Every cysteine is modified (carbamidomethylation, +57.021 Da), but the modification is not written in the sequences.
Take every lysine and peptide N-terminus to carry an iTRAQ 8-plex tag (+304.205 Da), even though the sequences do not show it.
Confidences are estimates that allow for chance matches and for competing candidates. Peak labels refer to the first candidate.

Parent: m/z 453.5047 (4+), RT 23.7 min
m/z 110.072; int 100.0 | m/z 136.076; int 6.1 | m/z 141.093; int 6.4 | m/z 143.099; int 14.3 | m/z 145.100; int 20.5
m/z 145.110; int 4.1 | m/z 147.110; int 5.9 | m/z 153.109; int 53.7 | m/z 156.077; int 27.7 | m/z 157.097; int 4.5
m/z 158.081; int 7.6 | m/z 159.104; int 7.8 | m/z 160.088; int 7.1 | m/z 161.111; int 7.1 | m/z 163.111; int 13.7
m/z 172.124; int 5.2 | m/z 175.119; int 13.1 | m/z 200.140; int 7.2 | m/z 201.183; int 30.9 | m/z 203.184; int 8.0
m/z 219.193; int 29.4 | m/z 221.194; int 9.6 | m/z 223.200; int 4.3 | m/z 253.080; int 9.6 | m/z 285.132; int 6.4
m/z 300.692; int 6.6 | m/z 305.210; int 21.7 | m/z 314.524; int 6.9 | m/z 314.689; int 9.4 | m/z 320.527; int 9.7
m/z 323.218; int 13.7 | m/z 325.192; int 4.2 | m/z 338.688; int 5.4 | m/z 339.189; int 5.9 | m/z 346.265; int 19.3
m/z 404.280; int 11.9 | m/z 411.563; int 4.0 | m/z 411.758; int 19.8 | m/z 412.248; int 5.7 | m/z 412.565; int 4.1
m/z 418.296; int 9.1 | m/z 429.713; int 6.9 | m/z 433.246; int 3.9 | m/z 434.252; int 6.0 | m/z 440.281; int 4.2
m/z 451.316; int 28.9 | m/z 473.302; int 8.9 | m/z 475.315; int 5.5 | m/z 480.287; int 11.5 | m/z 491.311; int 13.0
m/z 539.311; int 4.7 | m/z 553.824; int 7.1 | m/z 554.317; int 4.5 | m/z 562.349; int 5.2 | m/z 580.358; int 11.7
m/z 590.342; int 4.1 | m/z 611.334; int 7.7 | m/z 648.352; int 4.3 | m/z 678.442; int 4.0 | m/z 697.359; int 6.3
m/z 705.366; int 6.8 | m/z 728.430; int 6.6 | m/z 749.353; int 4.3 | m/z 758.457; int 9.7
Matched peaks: 175.12 (y1 +R) | 411.76 (y4++ +TNK) | 480.29 (y5++ +H) | 320.53 (y5+++) | 553.82 (y6++ +F) | 611.33 (y7++ +D) | 697.36 (y9++ +GN(deam)) | 418.30 (b1 +L) | 475.32 (b2 +G) | 590.34 (b3 +N(deam)) | 705.37 (b4 +D) | 562.35 (a3) | 110.07 (H immonium) | 305.21 (cleaved tag)
First choice: LGN(deam)DFHTNKR
Certainty: 99%
Matched intensity: 31%
Cleavages seen: 7 of 9
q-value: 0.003
Precursor neutral mass: 1809.990 Da
Residues whose order the peaks leave open: T7-K9

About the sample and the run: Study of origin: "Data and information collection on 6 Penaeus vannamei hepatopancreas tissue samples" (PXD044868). Species of origin: Penaeus vannamei. Proteolysis: trypsin. The mass spectrometer used for acquisition was Q Exactive HF.